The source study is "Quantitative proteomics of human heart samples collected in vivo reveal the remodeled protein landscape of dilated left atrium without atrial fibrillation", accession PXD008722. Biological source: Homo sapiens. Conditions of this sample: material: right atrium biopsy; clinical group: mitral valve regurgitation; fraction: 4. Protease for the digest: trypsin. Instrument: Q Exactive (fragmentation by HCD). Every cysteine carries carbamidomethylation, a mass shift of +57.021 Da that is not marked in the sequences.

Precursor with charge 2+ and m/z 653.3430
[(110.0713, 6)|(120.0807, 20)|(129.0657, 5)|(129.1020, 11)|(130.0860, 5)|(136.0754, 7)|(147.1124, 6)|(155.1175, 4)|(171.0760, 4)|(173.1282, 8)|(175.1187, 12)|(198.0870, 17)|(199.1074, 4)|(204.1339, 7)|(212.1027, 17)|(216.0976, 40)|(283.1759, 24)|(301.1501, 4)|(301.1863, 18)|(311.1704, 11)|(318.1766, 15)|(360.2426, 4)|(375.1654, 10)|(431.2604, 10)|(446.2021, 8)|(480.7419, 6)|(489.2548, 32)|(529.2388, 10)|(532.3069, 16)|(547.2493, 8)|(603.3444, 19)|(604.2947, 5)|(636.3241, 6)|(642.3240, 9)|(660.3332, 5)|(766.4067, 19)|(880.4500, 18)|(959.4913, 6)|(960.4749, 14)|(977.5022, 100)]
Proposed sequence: AGSLPNYATINGK
P(correct): 99%
Close rivals: -
PTMs: none | Calculated monoisotopic mass: 1304.6725 Da | Error: -0.8 ppm | Bond coverage: 11 of 12 | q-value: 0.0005
Explained peaks: 977.5022 is y9, 216.0976 is b3, 489.2548 is y9++, 766.4067 is y7, 603.3444 is y6, 880.4500 is y8, 212.1027 is int. PN, 198.0870 is b3-H2O, 532.3069 is y5, 318.1766 is y3, 960.4749 is y9-NH3, 129.1020 is y1-H2O, 311.1704 is b4-H2O, 431.2604 is y4, 375.1654 is int. PNY, 446.2021 is int. PNYA, 547.2493 is int. PNYAT, 204.1339 is y2, 136.0754 is imm Y, 147.1124 is y1, 480.7419 is y9-NH3++, 959.4913 is y9-H2O, 129.0657 is b2, 660.3332 is int. PNYATI, 130.0860 is y1-NH3, 301.1501 is y3-NH3